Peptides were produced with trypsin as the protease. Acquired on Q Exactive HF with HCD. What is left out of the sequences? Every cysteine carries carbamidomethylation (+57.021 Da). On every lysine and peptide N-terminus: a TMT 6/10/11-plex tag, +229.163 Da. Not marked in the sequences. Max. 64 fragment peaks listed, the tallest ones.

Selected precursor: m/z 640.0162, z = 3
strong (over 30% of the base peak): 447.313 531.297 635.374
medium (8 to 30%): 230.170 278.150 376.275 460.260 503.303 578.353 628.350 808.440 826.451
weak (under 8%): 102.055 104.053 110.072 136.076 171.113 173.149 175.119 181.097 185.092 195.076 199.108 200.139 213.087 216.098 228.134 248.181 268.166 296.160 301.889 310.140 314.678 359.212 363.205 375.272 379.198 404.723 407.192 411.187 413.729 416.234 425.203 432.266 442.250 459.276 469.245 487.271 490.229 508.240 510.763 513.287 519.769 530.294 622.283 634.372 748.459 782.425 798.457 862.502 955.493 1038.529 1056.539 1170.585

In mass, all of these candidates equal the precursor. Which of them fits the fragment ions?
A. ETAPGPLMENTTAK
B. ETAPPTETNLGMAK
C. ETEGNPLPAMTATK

Candidate B. Matched b and y fragment ions: 7 for A, 14 for B and 3 for C.

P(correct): 99%
Ion assignments:
376.275 → y1
447.313 → y2
578.353 → y3
635.374 → y4
748.459 → y5
862.502 → y6
359.212 → b1
460.260 → b2
531.297 → b3
628.350 → b4
826.451 → b6
955.493 → b7
1056.539 → b8
1170.585 → b9
442.250 → b2-H2O
513.287 → b3-H2O
808.440 → b6-H2O
1038.529 → b8-H2O
432.266 → a2
503.303 → a3
798.457 → a6
171.113 → LG internal
181.097 → PT-H2O internal
199.108 → PT internal
200.139 → NL-CO internal
216.098 → TN internal
228.134 → NL internal
278.150 → PPT-H2O internal
296.160 → PPT internal
425.203 → PPTE internal
102.055 → imm. E
104.053 → imm. M
230.170 → intact tag